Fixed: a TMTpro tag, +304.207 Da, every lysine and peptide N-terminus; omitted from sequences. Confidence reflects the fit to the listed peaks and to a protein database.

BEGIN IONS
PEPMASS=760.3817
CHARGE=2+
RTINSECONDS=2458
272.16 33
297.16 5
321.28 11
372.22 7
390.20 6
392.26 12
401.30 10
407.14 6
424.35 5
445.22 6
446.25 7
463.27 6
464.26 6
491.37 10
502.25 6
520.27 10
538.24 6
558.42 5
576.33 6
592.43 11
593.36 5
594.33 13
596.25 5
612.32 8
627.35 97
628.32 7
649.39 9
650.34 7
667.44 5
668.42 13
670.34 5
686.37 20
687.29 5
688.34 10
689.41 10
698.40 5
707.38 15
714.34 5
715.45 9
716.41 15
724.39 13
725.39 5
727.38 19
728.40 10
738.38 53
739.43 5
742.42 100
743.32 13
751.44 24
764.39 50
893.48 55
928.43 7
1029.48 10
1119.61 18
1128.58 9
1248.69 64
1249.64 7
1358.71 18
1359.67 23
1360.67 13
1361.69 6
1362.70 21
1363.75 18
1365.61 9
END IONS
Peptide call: SVTGDEPEEPR
P(correct): 99%
Alternatives: n/a
Formula: C57[13C]7H103N15[15N]2O25 | Error: +0.1 ppm | Explained intensity: 49% | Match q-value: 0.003 | Neutral mass: 1518.749 Da
Peaks accounted for: 272.16 y2, 392.26 b1, 401.30 y3, 463.27 a2, 491.37 b2, 592.43 b3, 593.36 b3 13C, 627.35 y5, 628.32 y5 13C, 649.39 b4, 738.38 y6-H2O, 751.44 precursor-H2O^2+, 764.39 b5, 893.48 b6, 928.43 y8, 1029.48 y9, 1119.61 b8, 1128.58 y10, 1248.69 b9, 1249.64 b9 13C

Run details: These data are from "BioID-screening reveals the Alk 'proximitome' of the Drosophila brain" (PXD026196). Organism(s): Drosophila melanogaster. Sample details: material: larval brain; extract: streptavidin pull-down of biotinylated proteins. Digested with trypsin. Note that the data were acquired on Orbitrap Fusion Lumos with CID fragmentation. The fragment scans are low resolution (about ±0.5 m/z).